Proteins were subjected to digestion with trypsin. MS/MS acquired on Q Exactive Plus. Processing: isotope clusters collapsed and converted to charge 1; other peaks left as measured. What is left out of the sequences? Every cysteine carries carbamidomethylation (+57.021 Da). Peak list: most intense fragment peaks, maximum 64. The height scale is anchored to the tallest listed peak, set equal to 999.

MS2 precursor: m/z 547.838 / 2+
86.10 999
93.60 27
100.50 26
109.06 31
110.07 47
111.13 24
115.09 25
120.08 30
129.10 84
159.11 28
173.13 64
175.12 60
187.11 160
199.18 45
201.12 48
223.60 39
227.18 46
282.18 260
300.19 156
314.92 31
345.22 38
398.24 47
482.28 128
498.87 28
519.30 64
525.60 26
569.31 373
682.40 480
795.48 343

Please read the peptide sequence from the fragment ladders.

The neutral mass is 1093.661 Da for the 2+ precursor at m/z 547.838.

y fragments, read from the C-terminus, starting with one water and one proton (19.018):
y1 175.12: +156.10 = R
y3 345.22: +170.10 = a mass that would fit A + V, or G + L/I
y4 482.28: +137.06 = H
y5 569.31: +87.03 = S
y6 682.40: +113.09 = L/I
y7 795.48: +113.08 = L/I
From the last y ion to the whole peptide (MH+): 299.19 = a gap, left open

b fragments, read from the N-terminus, starting with one proton (1.007):
b2 187.11: +186.10 = a mass that would fit S + V
b3 300.19: +113.08 = L/I

Reading, N- to C-terminus: <gap 186.10>LLLSH<gap 170.10>R (unresolved stretches are given as masses). Leu and Ile weigh the same, so both are written L.

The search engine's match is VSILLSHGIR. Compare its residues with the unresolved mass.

186.10 Da is VS, whose residues add up to 186.100.
170.10 Da is GI, whose residues add up to 170.106.
The whole peptide comes to 1093.661 Da, against 1093.661 measured.

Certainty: 99%
Explained peaks: imm L/I (86.10); y6 (682.40); y5 (569.31); y7 (795.48); b3-H2O (282.18); b2 (187.11); b3 (300.19); y4 (482.28); int SI-CO (173.13); y1 (175.12); int SI (201.12); y7 2+ (398.24); imm H (110.07); int IL (227.18); int IL-CO (199.18); y3 (345.22); a2 (159.11)